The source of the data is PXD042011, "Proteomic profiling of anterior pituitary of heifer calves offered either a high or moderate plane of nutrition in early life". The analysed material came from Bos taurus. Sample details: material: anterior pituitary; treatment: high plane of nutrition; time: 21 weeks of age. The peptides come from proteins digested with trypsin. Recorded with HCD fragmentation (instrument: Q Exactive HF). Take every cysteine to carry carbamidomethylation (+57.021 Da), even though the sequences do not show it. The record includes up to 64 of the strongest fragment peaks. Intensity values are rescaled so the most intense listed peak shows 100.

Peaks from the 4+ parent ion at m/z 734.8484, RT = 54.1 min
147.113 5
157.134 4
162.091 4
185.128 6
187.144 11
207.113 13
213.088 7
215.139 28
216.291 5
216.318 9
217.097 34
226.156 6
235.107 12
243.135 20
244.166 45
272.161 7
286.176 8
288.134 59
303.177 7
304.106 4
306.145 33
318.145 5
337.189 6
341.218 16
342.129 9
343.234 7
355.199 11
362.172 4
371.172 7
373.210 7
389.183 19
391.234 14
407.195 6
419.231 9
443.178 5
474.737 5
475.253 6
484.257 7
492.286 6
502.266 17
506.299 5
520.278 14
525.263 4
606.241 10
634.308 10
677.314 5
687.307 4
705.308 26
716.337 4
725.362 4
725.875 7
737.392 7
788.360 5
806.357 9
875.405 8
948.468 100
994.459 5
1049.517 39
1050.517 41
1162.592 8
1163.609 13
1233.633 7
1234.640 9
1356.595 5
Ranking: {"LEAPDADELPRAEFDPGQDTYQHPPK": "60%"}
Peaks accounted for: 147.113 -> y1 | 215.139 -> a2 | 226.156 -> y2-H2O | 243.135 -> b2 | 244.166 -> y2 | 286.176 -> a3 | 341.218 -> y3 | 634.308 -> y11++ | 875.405 -> b16-NH3++